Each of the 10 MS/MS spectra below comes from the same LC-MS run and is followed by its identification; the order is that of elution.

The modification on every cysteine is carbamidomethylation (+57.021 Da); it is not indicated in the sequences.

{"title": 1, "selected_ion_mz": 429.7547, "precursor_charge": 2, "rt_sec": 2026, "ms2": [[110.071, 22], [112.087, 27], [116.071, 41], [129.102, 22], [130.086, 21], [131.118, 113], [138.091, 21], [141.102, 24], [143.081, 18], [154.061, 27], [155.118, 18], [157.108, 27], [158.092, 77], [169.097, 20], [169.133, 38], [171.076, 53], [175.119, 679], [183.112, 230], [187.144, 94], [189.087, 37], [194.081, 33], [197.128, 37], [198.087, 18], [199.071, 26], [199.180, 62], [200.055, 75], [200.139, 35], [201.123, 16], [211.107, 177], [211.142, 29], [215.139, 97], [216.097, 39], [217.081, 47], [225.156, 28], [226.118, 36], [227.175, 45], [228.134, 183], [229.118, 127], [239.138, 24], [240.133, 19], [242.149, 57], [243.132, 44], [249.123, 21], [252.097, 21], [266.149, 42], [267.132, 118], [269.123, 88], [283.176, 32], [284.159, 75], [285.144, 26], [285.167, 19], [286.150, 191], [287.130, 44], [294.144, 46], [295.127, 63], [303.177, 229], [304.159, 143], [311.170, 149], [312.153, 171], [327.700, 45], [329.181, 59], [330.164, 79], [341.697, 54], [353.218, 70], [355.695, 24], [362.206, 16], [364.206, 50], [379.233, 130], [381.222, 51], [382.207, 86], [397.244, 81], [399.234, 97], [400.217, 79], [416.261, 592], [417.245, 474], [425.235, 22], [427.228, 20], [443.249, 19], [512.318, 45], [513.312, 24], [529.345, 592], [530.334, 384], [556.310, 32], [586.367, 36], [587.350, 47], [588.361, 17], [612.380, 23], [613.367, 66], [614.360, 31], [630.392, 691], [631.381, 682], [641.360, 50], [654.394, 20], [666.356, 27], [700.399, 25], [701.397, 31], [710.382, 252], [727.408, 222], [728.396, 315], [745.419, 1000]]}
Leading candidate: LN[Deamidated]TLLQR, 95%
Modifications: deamidation on N2
Matched intensity: 55%
Cleavages seen: 6 of 6
Explained peaks: 175.119 [y1]; 303.177 [y2]; 416.261 [y3]; 529.345 [y4]; 630.392 [y5]; 745.419 [y6]; 229.118 [b2]; 330.164 [b3]; 443.249 [b4]; 157.108 [y1-H2O]; 158.092 [y1-NH3]; 285.167 [y2-H2O]; 286.150 [y2-NH3]; 399.234 [y3-NH3]; 512.318 [y4-NH3]; 612.380 [y5-H2O]; 613.367 [y5-NH3]; 727.408 [y6-H2O]; 728.396 [y6-NH3]; 364.206 [y6-H2O^2]; 211.107 [b2-H2O]; 312.153 [b3-H2O]; 425.235 [b4-H2O]; 201.123 [a2]; 187.144 [int(TL-CO)]; 189.087 [int(N[Deamidated]T-CO)]; 197.128 [int(TL-H2O)]; 199.071 [int(N[Deamidated]T-H2O)]; 199.180 [int(LL-CO)]; 215.139 [int(TL)]; 217.081 [int(N[Deamidated]T)]; 227.175 [int(LL)]; 242.149 [int(LQ)]; 112.087 [R-NH3 immonium]

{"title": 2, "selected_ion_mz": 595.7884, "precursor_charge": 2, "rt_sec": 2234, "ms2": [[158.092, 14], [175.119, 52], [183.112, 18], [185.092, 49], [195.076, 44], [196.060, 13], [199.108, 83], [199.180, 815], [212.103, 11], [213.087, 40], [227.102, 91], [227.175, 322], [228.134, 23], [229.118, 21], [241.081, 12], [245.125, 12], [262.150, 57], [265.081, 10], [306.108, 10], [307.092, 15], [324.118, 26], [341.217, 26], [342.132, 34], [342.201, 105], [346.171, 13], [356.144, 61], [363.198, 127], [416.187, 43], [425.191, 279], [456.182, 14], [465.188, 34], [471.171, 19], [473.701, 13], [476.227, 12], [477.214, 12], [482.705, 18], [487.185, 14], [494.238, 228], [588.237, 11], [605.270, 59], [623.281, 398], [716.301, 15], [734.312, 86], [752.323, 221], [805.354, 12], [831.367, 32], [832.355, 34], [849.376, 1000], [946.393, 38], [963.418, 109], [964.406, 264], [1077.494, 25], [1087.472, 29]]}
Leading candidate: LLN[Deamidated]PEEMTSR, 99%
Modifications: deamidation on N3
Matched intensity: 92%
Cleavages seen: 9 of 9
Protein's organism: Homo sapiens
Explained peaks: 175.119 [y1]; 262.150 [y2]; 363.198 [y3]; 494.238 [y4]; 623.281 [y5]; 752.323 [y6]; 849.376 [y7]; 425.191 [y7^2]; 964.406 [y8]; 482.705 [y8^2]; 1077.494 [y9]; 227.175 [b2]; 342.201 [b3]; 158.092 [y1-NH3]; 245.125 [y2-NH3]; 346.171 [y3-NH3]; 476.227 [y4-H2O]; 477.214 [y4-NH3]; 605.270 [y5-H2O]; 734.312 [y6-H2O]; 831.367 [y7-H2O]; 832.355 [y7-NH3]; 416.187 [y7-H2O^2]; 946.393 [y8-H2O]; 473.701 [y8-H2O^2]; 199.180 [a2]; 185.092 [int(N[Deamidated]P-CO)]; 199.108 [int(PE-CO)]; 213.087 [int(N[Deamidated]P)]; 227.102 [int(PE)]; 229.118 [int(LN[Deamidated])]; 324.118 [int(N[Deamidated]PE-H2O)]; 342.132 [int(N[Deamidated]PE)]; 356.144 [int(PEE)]; 471.171 [int(N[Deamidated]PEE)]; 487.185 [int(PEEM)]; 588.237 [int(PEEMT)]

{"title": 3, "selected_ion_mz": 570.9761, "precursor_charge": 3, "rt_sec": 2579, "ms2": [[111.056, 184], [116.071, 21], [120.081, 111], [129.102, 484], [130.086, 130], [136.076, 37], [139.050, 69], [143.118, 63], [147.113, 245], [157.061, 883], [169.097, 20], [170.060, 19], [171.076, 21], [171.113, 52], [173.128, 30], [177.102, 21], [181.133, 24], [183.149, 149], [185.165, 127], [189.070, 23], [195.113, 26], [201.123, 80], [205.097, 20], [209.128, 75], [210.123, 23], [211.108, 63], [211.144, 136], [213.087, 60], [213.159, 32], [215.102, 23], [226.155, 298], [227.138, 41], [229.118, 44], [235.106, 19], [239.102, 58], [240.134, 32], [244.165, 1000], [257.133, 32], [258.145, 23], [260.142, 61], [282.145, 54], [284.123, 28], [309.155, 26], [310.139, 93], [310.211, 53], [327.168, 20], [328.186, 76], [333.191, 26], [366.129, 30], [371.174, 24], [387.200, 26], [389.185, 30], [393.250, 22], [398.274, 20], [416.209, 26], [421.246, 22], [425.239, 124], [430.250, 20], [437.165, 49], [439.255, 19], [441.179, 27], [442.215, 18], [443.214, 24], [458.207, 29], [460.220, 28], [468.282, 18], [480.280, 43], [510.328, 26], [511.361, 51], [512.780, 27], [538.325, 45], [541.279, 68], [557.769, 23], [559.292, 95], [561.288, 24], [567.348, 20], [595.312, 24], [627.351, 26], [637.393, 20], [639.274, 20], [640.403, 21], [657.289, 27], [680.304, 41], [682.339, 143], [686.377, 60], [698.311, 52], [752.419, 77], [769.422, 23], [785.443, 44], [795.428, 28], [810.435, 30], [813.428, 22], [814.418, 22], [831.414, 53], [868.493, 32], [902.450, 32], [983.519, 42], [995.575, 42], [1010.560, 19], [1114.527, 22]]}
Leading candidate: [Acetyl]-DVAMKEPLVDIVDPK, 90%
Modifications: acetylation on the N-terminus
Matched intensity: 43%
Cleavages seen: 5 of 14
Protein's organism: Homo sapiens
Explained peaks: 147.113 [y1]; 244.165 [y2]; 686.377 [y6]; 785.443 [y7]; 995.575 [y9]; 129.102 [y1-H2O]; 130.086 [y1-NH3]; 226.155 [y2-H2O]; 227.138 [y2-NH3]; 239.102 [b2-H2O]; 310.139 [b3-H2O]; 441.179 [b4-H2O]; 698.311 [b6-H2O]; 229.118 [a2]; 310.211 [int(PLV)]; 328.186 [int(LVD)]; 371.174 [int(MKE-H2O)]; 389.185 [int(MKE)]; 425.239 [int(PLVD)]; 430.250 [int(VAMK)]; 439.255 [int(EPLV)]; 443.214 [int(DIVD)]; 460.220 [int(AMKE)]; 468.282 [int(KEPL)]; 538.325 [int(PLVDI)]; 637.393 [int(PLVDIV)]

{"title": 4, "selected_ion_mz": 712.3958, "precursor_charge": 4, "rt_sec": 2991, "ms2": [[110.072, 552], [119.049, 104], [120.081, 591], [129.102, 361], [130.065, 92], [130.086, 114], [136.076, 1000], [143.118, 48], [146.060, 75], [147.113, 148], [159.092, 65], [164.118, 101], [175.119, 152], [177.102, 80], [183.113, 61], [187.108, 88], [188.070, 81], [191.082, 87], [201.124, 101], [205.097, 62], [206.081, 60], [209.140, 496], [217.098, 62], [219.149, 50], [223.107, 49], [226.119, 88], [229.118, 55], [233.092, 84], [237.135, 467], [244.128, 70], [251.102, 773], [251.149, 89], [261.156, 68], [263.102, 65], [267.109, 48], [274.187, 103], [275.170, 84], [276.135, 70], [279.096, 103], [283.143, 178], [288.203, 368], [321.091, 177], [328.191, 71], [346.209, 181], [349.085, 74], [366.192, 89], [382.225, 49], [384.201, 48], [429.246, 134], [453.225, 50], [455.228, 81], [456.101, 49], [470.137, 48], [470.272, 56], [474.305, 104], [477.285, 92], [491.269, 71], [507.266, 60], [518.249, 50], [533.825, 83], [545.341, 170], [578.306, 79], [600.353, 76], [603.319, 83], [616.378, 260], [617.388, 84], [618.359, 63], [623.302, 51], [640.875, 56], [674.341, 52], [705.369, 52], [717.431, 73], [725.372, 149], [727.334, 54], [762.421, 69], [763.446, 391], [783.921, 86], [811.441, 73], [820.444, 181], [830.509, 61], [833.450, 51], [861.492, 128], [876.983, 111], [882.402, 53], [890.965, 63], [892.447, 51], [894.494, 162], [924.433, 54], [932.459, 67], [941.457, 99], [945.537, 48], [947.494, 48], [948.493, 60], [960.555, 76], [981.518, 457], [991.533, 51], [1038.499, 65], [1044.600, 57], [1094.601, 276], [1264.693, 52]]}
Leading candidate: HVFKDKVVLDVGSGTGILSMFAAKAGAK, 99%
Modifications: none
Matched intensity: 47%
Cleavages seen: 18 of 27
Protein's organism: Homo sapiens
Explained peaks: 147.113 [y1]; 275.170 [y3]; 346.209 [y4]; 474.305 [y5]; 545.341 [y6]; 616.378 [y7]; 763.446 [y8]; 382.225 [y8^2]; 894.494 [y9]; 981.518 [y10]; 491.269 [y10^2]; 1094.601 [y11]; 1264.693 [y13]; 783.921 [y17^2]; 833.450 [y18^2]; 890.965 [y19^2]; 947.494 [y20^2]; 237.135 [b2]; 384.201 [b3]; 477.285 [b8^2]; 533.825 [b9^2]; 640.875 [b11^2]; 820.444 [b16^2]; 876.983 [b17^2]; 129.102 [y1-H2O]; 130.086 [y1-NH3]; 201.124 [y2-NH3]; 366.192 [b3-H2O]; 811.441 [b16-H2O^2]; 209.140 [a2]; 229.118 [int(LD)]; 244.128 [int(KD)]; 110.072 [H immonium]; 120.081 [F immonium]

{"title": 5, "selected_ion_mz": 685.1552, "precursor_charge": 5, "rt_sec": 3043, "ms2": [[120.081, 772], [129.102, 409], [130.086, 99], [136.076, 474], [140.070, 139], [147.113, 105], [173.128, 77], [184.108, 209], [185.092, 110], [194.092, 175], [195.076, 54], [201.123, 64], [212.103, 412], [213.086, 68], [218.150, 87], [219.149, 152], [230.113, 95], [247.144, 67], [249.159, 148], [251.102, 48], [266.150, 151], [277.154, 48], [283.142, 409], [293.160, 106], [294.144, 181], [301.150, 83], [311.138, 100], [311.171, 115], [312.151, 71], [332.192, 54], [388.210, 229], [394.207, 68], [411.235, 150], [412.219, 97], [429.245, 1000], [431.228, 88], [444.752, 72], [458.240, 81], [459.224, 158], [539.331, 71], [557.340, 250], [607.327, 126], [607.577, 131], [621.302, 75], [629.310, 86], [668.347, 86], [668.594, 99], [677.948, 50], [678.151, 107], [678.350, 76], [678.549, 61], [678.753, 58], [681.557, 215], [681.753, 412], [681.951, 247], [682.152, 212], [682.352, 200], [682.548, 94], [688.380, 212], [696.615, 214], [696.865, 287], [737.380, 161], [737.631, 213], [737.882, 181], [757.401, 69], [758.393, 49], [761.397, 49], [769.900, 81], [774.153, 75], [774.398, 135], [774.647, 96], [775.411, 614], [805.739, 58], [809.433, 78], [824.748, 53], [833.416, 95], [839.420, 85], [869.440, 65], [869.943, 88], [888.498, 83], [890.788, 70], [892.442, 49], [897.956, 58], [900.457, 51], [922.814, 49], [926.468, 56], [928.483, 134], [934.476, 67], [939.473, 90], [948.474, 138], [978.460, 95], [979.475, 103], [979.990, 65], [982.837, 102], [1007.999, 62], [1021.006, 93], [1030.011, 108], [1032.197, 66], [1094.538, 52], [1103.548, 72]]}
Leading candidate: QTVFYLEDYLTVRRGEEIYGTISMKPNAK, 90%
Modifications: none
Matched intensity: 60%
Cleavages seen: 13 of 28
Protein's organism: Homo sapiens
Explained peaks: 147.113 [y1]; 218.150 [y2]; 332.192 [y3]; 429.245 [y4]; 557.340 [y5]; 688.380 [y6]; 775.411 [y7]; 388.210 [y7^2]; 888.498 [y8]; 444.752 [y8^2]; 809.433 [y21^3]; 890.788 [y23^3]; 928.483 [y24^3]; 982.837 [y25^3]; 230.113 [b2]; 129.102 [y1-H2O]; 130.086 [y1-NH3]; 201.123 [y2-NH3]; 411.235 [y4-H2O]; 412.219 [y4-NH3]; 757.401 [y7-H2O]; 758.393 [y7-NH3]; 212.103 [b2-H2O]; 213.086 [b2-NH3]; 311.171 [b3-H2O]; 458.240 [b4-H2O]; 459.224 [b4-NH3]; 621.302 [b5-H2O]; 978.460 [b8-H2O]; 681.557 [parent-H2O^5]; 681.753 [parent-NH3^5]; 219.149 [int(VF-CO)]; 247.144 [int(VF)]; 249.159 [int(YL-CO)]; 277.154 [int(YL)]; 283.142 [int(PNA)]; 311.138 [int(FY)]; 120.081 [F immonium]; 136.076 [Y immonium]; 681.951 [parent-NH3^5 isotope]; 682.152 [parent-NH3^5 2nd isotope]; 682.352 [parent-NH3^5 3rd isotope]

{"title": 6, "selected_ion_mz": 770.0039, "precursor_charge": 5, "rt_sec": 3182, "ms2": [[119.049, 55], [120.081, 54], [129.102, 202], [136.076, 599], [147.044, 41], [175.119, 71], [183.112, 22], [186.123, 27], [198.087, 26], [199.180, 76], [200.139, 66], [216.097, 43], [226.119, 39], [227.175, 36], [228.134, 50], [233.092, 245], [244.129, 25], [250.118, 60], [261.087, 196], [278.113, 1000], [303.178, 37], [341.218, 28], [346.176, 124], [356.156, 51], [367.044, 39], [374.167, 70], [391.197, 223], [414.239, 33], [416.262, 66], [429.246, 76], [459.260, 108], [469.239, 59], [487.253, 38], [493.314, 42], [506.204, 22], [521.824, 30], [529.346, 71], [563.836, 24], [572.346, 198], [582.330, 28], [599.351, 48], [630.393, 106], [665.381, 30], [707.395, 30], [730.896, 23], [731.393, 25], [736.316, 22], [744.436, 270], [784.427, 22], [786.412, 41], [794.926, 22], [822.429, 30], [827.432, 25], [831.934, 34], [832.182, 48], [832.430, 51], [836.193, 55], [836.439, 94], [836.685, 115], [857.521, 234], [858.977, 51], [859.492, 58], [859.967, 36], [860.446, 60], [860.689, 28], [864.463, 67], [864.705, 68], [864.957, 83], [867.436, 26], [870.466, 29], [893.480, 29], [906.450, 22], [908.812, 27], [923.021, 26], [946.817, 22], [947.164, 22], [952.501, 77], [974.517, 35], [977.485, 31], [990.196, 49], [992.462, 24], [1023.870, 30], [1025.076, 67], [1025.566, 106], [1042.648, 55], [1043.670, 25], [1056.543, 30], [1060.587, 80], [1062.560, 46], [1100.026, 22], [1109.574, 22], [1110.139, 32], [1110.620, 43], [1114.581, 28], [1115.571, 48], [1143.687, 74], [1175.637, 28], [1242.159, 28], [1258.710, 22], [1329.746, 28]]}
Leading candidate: YNILGTNTIMDKMMVAGFKKQMADTGKLNTLLQR as its M+1 isotope, 90%
Modifications: none
Matched intensity: 63%
Cleavages seen: 27 of 33
Protein's organism: Homo sapiens
Explained peaks: 175.119 [y1]; 303.178 [y2]; 416.262 [y3]; 529.346 [y4]; 630.393 [y5]; 744.436 [y6]; 857.521 [y7]; 493.314 [y8^2]; 1042.648 [y9]; 521.824 [y9^2]; 1143.687 [y10]; 572.346 [y10^2]; 1258.710 [y11]; 1329.746 [y12]; 665.381 [y12^2]; 730.896 [y13^2]; 794.926 [y14^2]; 858.977 [y15^2]; 923.021 [y16^2]; 1025.076 [y18^2]; 1060.587 [y19^2]; 707.395 [y19^3]; 1175.637 [y21^2]; 870.466 [y23^3]; 908.812 [y24^3]; 952.501 [y25^3]; 990.196 [y26^3]; 1023.870 [y27^3]; 1114.581 [y30^3]; 278.113 [b2]; 391.197 [b3]; 563.836 [y10-NH3^2]; 786.412 [y14-NH3^2]; 261.087 [b2-NH3]; 374.167 [b3-NH3]; 487.253 [b4-NH3]; 992.462 [b18-NH3^2]; 250.118 [a2]; 186.123 [int(GK)]; 198.087 [int(TN-H2O)]; 199.180 [int(IL-CO)]; 200.139 [int(NI-CO)]; 216.097 [int(TN)]; 227.175 [int(IL)]; 228.134 [int(NI)]; 244.129 [int(DK)]; 341.218 [int(NIL)]; 120.081 [F immonium]; 136.076 [Y immonium]; 731.393 [y13^2 isotope]

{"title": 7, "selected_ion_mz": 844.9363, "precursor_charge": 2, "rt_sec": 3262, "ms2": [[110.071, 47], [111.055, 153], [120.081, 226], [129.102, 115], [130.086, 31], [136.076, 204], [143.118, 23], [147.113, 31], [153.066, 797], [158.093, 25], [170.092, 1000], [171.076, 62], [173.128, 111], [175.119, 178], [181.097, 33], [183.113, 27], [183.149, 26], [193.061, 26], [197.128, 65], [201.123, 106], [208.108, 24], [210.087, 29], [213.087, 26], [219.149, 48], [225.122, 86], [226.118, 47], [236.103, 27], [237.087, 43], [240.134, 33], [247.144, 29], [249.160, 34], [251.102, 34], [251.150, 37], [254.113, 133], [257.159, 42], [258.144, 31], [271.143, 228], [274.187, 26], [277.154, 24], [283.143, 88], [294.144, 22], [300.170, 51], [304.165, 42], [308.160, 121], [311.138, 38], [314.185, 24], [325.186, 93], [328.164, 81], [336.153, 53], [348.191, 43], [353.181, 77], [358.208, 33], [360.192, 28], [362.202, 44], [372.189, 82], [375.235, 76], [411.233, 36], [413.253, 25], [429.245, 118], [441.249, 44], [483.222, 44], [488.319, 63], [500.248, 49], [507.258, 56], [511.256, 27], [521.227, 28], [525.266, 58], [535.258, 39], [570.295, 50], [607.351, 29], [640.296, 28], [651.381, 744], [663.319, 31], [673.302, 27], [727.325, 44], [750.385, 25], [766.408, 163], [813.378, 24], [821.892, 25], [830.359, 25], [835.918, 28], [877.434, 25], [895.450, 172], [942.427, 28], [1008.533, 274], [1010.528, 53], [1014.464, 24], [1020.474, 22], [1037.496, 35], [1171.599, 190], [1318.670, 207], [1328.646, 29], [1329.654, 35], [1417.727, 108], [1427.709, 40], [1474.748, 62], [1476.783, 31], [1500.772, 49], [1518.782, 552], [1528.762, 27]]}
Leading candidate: [Acetyl]-QTVFYLEDYLTVR, 90%
Modifications: acetylation on the N-terminus
Matched intensity: 48%
Cleavages seen: 12 of 12
Protein's organism: Homo sapiens
Explained peaks: 175.119 [y1]; 274.187 [y2]; 375.235 [y3]; 488.319 [y4]; 651.381 [y5]; 766.408 [y6]; 895.450 [y7]; 1008.533 [y8]; 1171.599 [y9]; 1318.670 [y10]; 1417.727 [y11]; 1518.782 [y12]; 171.076 [b1]; 158.093 [y1-NH3]; 257.159 [y2-NH3]; 358.208 [y3-NH3]; 877.434 [y7-H2O]; 1500.772 [y12-H2O]; 254.113 [b2-H2O]; 353.181 [b3-H2O]; 500.248 [b4-H2O]; 663.319 [b5-H2O]; 1020.474 [b8-H2O]; 835.918 [parent-H2O^2]; 173.128 [int(TV-CO)]; 183.113 [int(TV-H2O)]; 201.123 [int(TV)]; 219.149 [int(VF-CO)]; 247.144 [int(VF)]; 249.160 [int(YL-CO)]; 277.154 [int(YL)]; 283.143 [int(FY-CO)]; 311.138 [int(FY)]; 348.191 [int(TVF)]; 511.256 [int(TVFY)]; 521.227 [int(YLED)]; 120.081 [F immonium]; 136.076 [Y immonium]

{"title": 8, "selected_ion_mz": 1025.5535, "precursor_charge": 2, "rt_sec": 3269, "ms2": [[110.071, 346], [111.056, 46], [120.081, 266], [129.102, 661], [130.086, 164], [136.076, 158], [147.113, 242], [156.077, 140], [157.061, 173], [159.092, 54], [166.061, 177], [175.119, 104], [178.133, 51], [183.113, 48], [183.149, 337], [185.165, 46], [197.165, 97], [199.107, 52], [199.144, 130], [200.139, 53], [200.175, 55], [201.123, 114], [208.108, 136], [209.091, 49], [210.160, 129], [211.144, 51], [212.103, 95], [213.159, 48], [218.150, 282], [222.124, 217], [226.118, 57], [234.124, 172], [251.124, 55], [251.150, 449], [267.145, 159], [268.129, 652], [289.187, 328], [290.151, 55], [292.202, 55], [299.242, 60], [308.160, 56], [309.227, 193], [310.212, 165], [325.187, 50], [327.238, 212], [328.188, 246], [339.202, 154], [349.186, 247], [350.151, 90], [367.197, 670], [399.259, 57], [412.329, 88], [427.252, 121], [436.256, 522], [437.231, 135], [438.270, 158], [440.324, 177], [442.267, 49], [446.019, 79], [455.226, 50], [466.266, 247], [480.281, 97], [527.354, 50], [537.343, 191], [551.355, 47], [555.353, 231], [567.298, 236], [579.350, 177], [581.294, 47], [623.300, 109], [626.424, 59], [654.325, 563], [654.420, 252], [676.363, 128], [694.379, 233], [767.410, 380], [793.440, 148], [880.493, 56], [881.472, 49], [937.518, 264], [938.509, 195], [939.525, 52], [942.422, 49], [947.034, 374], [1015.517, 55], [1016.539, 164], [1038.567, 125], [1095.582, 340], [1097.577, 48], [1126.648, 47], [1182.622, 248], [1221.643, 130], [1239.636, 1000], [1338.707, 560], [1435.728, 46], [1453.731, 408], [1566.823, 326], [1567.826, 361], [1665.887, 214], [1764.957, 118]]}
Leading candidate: [Acetyl]-DKVVLDVGSGTGILSMFAAK, 90%
Modifications: acetylation on the N-terminus
Matched intensity: 65%
Cleavages seen: 19 of 19
Protein's organism: Homo sapiens
Explained peaks: 147.113 [y1]; 218.150 [y2]; 289.187 [y3]; 436.256 [y4]; 567.298 [y5]; 654.325 [y6]; 767.410 [y7]; 880.493 [y8]; 937.518 [y9]; 1038.567 [y10]; 1095.582 [y11]; 1182.622 [y12]; 1239.636 [y13]; 1338.707 [y14]; 1453.731 [y15]; 1566.823 [y16]; 1665.887 [y17]; 1764.957 [y18]; 947.034 [y19^2]; 881.472 [b17^2]; 129.102 [y1-H2O]; 130.086 [y1-NH3]; 200.139 [y2-H2O]; 201.123 [y2-NH3]; 1221.643 [y13-H2O]; 1435.728 [y15-H2O]; 938.509 [y19-NH3^2]; 268.129 [b2-H2O]; 367.197 [b3-H2O]; 466.266 [b4-H2O]; 579.350 [b5-H2O]; 694.379 [b6-H2O]; 793.440 [b7-H2O]; 1016.539 [parent-H2O^2]; 185.165 [int(VL-CO)]; 199.144 [int(VV)]; 213.159 [int(VL)]; 290.151 [int(FAA)]; 327.238 [int(KVV)]; 328.188 [int(VLD)]; 350.151 [int(MFA)]; 427.252 [int(VVLD)]; 440.324 [int(KVVL)]; 120.081 [F immonium]; 1567.826 [y16 isotope]

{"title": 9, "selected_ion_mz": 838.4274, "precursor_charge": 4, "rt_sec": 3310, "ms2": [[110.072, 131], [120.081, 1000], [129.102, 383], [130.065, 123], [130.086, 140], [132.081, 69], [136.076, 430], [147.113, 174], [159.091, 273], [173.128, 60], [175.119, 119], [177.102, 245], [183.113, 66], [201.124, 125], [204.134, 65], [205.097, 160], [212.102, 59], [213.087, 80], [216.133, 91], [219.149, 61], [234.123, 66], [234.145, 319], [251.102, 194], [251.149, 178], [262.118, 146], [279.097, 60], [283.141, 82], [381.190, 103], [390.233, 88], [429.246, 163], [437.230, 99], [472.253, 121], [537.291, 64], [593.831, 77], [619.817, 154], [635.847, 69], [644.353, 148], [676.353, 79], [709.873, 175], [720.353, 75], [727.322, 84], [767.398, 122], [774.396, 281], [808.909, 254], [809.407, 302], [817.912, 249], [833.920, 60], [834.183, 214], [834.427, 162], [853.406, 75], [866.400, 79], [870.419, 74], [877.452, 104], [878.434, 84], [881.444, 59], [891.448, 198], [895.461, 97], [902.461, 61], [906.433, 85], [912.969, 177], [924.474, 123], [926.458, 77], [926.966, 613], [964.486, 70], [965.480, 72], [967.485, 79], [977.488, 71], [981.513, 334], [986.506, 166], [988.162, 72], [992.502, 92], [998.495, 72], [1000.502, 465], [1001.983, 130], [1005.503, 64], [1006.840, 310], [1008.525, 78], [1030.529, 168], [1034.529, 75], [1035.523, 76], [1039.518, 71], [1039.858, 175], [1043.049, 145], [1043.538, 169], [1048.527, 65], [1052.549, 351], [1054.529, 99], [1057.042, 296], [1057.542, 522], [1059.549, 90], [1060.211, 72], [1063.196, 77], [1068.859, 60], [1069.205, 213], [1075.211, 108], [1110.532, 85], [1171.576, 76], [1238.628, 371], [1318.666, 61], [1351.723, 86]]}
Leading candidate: ISRDRLSASSLTMESFAFLWAGGRASYGVSK, 99%
Modifications: none
Matched intensity: 61%
Cleavages seen: 18 of 30
Protein's organism: Homo sapiens
Explained peaks: 147.113 [y1]; 234.145 [y2]; 390.233 [y4]; 981.513 [y10]; 1052.549 [y11]; 1238.628 [y12]; 619.817 [y12^2]; 1351.723 [y13]; 676.353 [y13^2]; 902.461 [y17^2]; 201.124 [b2]; 472.253 [b4]; 537.291 [b10^2]; 593.831 [b11^2]; 644.353 [b12^2]; 709.873 [b13^2]; 774.396 [b14^2]; 817.912 [b15^2]; 891.448 [b16^2]; 926.966 [b17^2]; 1000.502 [b18^2]; 1057.042 [b19^2]; 1006.840 [b28^3]; 1039.858 [b29^3]; 1068.859 [b30^3]; 129.102 [y1-H2O]; 130.086 [y1-NH3]; 216.133 [y2-H2O]; 964.486 [y10-NH3]; 1034.529 [y11-H2O]; 1035.523 [y11-NH3]; 183.113 [b2-H2O]; 635.847 [b12-NH3^2]; 808.909 [b15-H2O^2]; 809.407 [b15-NH3^2]; 1048.527 [b19-NH3^2]; 173.128 [a2]; 833.920 [parent-H2O^4]; 251.102 [int(SY)]; 120.081 [F immonium]; 136.076 [Y immonium]; 159.091 [W immonium]; 1057.542 [b19^2 isotope]

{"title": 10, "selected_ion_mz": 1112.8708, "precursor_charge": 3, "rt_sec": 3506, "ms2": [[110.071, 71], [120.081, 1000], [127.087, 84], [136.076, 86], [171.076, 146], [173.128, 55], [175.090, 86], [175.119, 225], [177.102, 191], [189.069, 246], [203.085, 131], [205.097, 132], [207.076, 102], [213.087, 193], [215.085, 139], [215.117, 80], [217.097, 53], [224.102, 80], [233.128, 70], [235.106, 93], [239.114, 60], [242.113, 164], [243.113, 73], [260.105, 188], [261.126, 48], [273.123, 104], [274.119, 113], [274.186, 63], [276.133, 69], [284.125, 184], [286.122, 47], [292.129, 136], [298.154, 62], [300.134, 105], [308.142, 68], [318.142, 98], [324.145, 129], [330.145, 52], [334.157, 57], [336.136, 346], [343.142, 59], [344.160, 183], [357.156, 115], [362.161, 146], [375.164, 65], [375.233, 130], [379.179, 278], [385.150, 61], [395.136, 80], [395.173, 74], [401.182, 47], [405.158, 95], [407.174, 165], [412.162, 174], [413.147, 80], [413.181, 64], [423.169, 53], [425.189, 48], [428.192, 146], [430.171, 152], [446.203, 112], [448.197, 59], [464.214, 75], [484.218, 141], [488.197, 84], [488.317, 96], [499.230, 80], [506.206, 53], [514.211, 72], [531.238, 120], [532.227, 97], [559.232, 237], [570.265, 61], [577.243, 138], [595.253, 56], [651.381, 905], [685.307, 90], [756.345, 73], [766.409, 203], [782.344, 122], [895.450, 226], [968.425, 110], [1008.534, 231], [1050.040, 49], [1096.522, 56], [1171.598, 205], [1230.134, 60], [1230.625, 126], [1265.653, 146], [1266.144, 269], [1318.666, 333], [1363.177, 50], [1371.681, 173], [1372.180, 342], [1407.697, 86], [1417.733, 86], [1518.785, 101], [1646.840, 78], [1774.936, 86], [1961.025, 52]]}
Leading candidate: MGFSTAPDAPYTHWKQTVFYLEDYLTVR, 99%
Modifications: none
Matched intensity: 55%
Cleavages seen: 19 of 27
Protein's organism: Homo sapiens
Explained peaks: 175.119 [y1]; 274.186 [y2]; 375.233 [y3]; 488.317 [y4]; 651.381 [y5]; 766.409 [y6]; 895.450 [y7]; 1008.534 [y8]; 1171.598 [y9]; 1318.666 [y10]; 1417.733 [y11]; 1518.785 [y12]; 1646.840 [y13]; 1774.936 [y14]; 1961.025 [y15]; 1371.681 [y22^2]; 189.069 [b2]; 336.136 [b3]; 423.169 [b4]; 595.253 [b6]; 1363.177 [y22-NH3^2]; 405.158 [b4-H2O]; 506.206 [b5-H2O]; 577.243 [b6-H2O]; 308.142 [a3]; 395.173 [a4]; 177.102 [int(GF-CO)]; 205.097 [int(GF)]; 213.087 [int(PD)]; 217.097 [int(FS-H2O)]; 235.106 [int(FS)]; 239.114 [int(TH)]; 274.119 [int(GFS-H2O)]; 284.125 [int(APD)]; 292.129 [int(GFS)]; 324.145 [int(HW)]; 499.230 [int(PYTH)]; 685.307 [int(PYTHW)]; 110.071 [H immonium]; 120.081 [F immonium]; 136.076 [Y immonium]; 1372.180 [y22^2 isotope]

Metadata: Sample species: Homo sapiens. Digestion: trypsin. Fragmentation method: HCD.